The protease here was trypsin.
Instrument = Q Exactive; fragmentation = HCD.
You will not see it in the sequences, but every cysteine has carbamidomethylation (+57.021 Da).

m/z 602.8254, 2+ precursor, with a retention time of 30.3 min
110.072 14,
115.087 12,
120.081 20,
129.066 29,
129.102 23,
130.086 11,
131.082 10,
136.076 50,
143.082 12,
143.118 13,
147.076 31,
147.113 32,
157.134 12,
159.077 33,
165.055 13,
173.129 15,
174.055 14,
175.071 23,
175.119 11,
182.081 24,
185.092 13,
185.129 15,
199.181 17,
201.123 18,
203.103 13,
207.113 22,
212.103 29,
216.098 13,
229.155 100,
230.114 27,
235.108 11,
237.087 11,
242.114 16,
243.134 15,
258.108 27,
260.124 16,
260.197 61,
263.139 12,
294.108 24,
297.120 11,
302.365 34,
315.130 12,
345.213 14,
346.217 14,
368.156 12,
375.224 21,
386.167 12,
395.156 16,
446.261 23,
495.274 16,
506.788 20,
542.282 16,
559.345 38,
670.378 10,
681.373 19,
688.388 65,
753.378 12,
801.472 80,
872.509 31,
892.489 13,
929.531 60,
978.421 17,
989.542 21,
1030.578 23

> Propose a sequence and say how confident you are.
SSTGALELADIK, firm

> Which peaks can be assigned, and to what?
y1	147.113
y2	260.197
y3	375.224
y4	446.261
y5	559.345
y6	688.388
y7	801.472
y8	872.509
y9	929.531
y10	1030.578
b2	175.071
y1-18	129.102
y1-17	130.086
y6-18	670.378
y10-18^2	506.788
b3-18	258.108
b4-18	315.130
b5-18	386.167
a2	147.076
internal TGA-18	212.103
internal TGA	230.114

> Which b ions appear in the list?
b2.

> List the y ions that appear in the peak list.
y1, y2, y3, y4, y5, y6, y7, y8, y9 and y10.

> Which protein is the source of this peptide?
Dihydrolipoyl dehydrogenase (lpdA, A0AAN5R582), residues 163 to 174.